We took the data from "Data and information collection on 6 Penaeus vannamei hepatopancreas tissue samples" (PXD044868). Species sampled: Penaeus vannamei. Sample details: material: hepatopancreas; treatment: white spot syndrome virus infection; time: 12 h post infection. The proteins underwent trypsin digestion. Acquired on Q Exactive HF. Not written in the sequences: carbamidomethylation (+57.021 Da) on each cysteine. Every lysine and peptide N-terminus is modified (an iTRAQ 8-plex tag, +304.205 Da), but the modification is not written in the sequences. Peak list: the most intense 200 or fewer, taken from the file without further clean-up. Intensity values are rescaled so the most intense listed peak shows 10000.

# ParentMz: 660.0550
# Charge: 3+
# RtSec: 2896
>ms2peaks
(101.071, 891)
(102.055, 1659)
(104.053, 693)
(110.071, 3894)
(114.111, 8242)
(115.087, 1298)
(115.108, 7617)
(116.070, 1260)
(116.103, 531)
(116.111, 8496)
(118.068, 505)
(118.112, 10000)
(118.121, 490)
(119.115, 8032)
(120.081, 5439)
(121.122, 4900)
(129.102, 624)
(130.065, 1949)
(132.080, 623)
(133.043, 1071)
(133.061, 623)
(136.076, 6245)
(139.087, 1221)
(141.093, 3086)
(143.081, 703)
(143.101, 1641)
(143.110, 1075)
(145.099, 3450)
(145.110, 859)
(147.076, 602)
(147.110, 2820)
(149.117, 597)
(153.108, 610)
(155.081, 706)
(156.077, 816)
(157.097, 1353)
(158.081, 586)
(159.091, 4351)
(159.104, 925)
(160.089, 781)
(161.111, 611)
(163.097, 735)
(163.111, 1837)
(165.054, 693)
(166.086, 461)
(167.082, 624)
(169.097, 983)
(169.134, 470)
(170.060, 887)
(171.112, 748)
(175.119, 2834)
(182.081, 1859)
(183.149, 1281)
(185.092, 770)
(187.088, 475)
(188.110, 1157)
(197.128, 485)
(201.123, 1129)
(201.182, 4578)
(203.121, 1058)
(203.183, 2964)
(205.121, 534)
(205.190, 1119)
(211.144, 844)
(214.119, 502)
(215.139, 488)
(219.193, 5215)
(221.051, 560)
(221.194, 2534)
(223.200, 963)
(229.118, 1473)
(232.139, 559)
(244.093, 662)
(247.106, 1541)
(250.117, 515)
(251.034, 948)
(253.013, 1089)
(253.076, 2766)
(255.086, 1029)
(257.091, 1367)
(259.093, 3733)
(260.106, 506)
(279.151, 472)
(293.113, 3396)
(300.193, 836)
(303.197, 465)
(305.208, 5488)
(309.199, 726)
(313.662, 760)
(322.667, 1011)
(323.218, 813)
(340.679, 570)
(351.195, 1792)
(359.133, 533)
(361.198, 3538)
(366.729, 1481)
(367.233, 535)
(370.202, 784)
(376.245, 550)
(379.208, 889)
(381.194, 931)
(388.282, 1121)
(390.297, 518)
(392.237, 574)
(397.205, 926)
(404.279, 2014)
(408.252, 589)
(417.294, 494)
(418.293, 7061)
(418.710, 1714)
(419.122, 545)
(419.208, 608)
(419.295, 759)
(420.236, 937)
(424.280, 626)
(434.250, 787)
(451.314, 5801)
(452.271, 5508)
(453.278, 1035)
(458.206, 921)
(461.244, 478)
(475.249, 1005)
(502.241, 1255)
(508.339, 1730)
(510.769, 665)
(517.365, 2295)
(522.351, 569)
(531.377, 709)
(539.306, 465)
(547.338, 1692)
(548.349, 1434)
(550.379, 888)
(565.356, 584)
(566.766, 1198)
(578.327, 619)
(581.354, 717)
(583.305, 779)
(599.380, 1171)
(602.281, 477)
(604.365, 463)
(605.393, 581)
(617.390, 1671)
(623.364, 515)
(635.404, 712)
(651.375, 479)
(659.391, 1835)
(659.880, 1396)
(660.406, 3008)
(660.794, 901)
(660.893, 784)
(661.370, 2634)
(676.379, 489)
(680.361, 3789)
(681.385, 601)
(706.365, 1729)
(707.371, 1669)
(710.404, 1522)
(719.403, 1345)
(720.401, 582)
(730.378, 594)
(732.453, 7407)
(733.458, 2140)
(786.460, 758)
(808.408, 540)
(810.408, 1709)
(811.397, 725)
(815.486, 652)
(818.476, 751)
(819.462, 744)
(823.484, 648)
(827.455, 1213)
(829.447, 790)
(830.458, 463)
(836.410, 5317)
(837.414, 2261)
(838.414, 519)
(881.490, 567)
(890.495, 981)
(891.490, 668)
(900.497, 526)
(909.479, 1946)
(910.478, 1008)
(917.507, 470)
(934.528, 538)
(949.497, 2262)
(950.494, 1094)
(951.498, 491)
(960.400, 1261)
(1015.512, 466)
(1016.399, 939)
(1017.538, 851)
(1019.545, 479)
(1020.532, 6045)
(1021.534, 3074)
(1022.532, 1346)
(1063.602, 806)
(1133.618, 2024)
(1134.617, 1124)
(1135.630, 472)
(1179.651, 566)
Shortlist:
1. ICEEIAIIPSKP | 98%
Mods: only the fixed ones
Error: +0.1 ppm
Explained intensity: 31%
Bond coverage: 8 of 11
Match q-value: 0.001
Precursor neutral mass: 1977.143 Da
Peptide ends: one end was not made by the enzyme
Peak identities: 102.055 -> imm E, 114.111 -> reporter, 115.108 -> reporter, 116.103 -> reporter, 116.111 -> reporter, 118.112 -> reporter, 118.121 -> reporter, 119.115 -> reporter, 121.122 -> reporter, 133.043 -> imm C(cam), 309.199 -> y(3)-H2O++, 366.729 -> y(4)++, 367.233 -> y(4)++ iso1, 390.297 -> a(1), 418.293 -> b(1), 578.327 -> b(2), 617.390 -> y(3)-H2O, 635.404 -> y(3), 732.453 -> y(4), 733.458 -> y(4) iso1, 836.410 -> b(4), 837.414 -> b(4) iso1, 838.414 -> b(4) iso2, 949.497 -> b(5), 950.494 -> b(5) iso1, 951.498 -> b(5) iso2, 1020.532 -> b(6), 1021.534 -> b(6) iso1, 1022.532 -> b(6) iso2, 1133.618 -> b(7), 1134.617 -> b(7) iso1, 1135.630 -> b(7) iso2